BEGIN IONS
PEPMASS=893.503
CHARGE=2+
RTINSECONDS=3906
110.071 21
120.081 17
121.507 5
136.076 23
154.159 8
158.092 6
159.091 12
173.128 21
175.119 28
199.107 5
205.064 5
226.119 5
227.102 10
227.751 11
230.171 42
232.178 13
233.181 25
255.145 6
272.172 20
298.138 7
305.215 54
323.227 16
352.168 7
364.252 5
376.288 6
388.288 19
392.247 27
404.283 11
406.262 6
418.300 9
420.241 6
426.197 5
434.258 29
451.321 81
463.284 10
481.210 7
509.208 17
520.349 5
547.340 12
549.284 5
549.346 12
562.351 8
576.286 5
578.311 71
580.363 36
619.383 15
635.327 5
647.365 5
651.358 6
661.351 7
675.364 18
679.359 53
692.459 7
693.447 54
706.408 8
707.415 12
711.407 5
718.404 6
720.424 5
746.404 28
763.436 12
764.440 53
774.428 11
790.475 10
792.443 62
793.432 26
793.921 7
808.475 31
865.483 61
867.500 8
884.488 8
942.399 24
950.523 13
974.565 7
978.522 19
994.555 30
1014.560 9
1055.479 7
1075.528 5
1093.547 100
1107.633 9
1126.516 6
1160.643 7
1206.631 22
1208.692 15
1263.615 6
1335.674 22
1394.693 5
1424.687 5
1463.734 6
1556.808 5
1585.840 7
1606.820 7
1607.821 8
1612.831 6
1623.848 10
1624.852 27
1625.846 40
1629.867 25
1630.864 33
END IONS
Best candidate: (tmtpro)-SADTLWDIQ(deam)K(tmtpro) (confidence 99%)
PTMs: a TMTpro tag on the N-terminus, deamidation on Q9 and a TMTpro tag on K10 | Calculated mass: 1784.9806 Da | Matched intensity: 43% | Cleavages seen: 9 of 9 | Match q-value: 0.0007 | Protein: L-lactate dehydrogenase B chain (LDHB, P07195) | Location: 320-329 | Protein's organism: Homo sapiens | Precursor neutral mass: 1784.991 Da
Explained peaks: y1 at 451.321, y2 at 580.363, y3 at 693.447, y4 at 808.475, y5 at 994.555, y6 at 1107.633, y7 at 1208.692, b1 at 392.247, b2 at 463.284, b3 at 578.311, b4 at 679.359, b5 at 792.443, b6 at 978.522, b7 at 1093.547, b8 at 1206.631, b9 at 1335.674, y2-18 at 562.351, b4-18 at 661.351, b5-18 at 774.428, a1 at 364.252, a6 at 950.523, parent-18^2 at 884.488, imm W at 159.091, intact tag at 305.215

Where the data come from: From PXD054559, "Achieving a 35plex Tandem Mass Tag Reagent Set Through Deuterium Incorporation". Sample source (organism): Homo sapiens. The peptides come from proteins digested with trypsin. Method used for fragmentation: HCD.